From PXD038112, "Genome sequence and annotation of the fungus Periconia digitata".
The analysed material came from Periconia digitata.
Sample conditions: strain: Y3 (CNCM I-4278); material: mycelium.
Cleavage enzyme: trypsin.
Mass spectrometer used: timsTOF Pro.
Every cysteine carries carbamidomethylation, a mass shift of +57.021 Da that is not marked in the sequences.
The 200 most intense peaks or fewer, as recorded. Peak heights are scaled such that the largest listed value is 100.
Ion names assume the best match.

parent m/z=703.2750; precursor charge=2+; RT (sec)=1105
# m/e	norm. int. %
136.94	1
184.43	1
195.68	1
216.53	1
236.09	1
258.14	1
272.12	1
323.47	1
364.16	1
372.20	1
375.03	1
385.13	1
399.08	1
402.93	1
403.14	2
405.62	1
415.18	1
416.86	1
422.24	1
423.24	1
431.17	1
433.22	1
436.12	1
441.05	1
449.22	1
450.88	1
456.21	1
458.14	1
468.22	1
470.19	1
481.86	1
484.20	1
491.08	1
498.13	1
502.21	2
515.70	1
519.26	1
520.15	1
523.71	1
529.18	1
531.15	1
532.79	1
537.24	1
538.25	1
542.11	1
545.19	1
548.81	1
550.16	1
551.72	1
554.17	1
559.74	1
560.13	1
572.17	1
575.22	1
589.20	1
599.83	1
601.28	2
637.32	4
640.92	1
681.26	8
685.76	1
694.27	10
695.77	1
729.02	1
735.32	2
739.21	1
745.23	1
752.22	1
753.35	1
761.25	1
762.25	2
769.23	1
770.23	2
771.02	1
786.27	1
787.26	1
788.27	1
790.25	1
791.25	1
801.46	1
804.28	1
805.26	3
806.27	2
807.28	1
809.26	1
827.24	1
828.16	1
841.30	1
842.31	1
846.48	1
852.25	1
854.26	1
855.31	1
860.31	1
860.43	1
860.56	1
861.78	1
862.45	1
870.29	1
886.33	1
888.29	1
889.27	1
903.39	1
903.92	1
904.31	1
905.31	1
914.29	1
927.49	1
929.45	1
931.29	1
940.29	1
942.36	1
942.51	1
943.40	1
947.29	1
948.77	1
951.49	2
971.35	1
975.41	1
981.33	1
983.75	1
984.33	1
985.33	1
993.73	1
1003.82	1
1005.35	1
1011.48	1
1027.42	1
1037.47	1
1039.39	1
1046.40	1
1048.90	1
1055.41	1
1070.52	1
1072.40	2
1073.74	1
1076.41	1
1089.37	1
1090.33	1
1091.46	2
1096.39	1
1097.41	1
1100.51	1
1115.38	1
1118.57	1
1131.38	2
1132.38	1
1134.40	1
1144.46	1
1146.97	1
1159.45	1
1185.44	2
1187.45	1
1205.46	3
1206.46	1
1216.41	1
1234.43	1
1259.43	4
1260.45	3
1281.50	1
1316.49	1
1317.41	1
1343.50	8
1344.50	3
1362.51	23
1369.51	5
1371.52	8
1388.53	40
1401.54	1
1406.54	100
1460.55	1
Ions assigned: 422.24 -> y3 +FQK; 637.32 -> y5 +TN; 805.26 -> y6 +D(fe); 1205.46 -> y10; 403.14 -> b4; 502.21 -> b5 +V; 601.28 -> b6 +V; 769.23 -> b7 +D(fe); 1131.38 -> b10 +TNF; 1259.43 -> b11 +Q; 258.14 -> y2-NH3; 519.26 -> y4-NH3; 787.26 -> y6-H2O; 886.33 -> y7-H2O; 1072.40 -> y9-H2O; 1187.45 -> y10-H2O; 1316.49 -> y11-H2O; 385.13 -> b4-H2O; 484.20 -> b5-H2O; 852.25 -> b8-H2O; 694.27 -> precursor-H2O 2+; 788.27 -> y6-H2O iso1; 806.27 -> y6 iso1; 1132.38 -> b10 iso1; 1206.46 -> y10 iso1
Sequence: AEDSVVDTNFQK with an iron(III) ion in place of three protons (+52.911 Da) (unlocalised)
Posterior probability: 40%
Competing matches: none found